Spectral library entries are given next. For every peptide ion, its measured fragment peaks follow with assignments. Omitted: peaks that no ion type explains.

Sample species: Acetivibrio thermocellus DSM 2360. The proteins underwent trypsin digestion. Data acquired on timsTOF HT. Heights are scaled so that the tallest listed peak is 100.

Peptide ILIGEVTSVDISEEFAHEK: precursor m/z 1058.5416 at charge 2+
413.2088	26	y3
413.2385	17	LIGE internal
484.2523	33	y4
498.3279	23	a5
526.3192	100	b5
631.3170	29	y5
726.4475	53	b7
795.4493	19	b8-H2O
894.5303	28	b9-H2O
945.4559	23	y17^2
976.4377	24	y8
1001.9916	24	y18^2
1089.5103	46	y9
1140.6411	13	b11
1204.5389	44	y10
1205.5323	66	y10+i
1491.7091	19	y13
Probability: 99%

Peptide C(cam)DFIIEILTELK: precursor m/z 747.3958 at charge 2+
248.0689	6	a2
260.1982	5	y2
276.0658	36	b2
344.1842	6	LTE internal
374.2420	4	FII internal
389.2430	7	y3
395.1389	23	a3
423.1335	100	b3
490.2888	22	y4
508.2209	18	a4
536.2156	33	b4
603.3702	23	y5
649.3027	11	b5
716.4504	20	y6
738.8925	6	parent-NH3^2
778.3423	12	b6
827.4922	5	y7-H2O
845.4985	57	y7
891.4247	6	b7
958.5799	71	y8
1071.6659	16	y9
1218.7399	7	y10
Probability: 99%

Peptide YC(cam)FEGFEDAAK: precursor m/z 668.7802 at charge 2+
296.1064	28	a2
324.1001	62	b2
471.1761	9	b3
533.2493	7	y5
587.2442	21	y10^2
680.3275	11	y6
737.3455	100	y7
866.3861	58	y8
1013.4533	82	y9
1173.4883	7	y10
Probability: 99%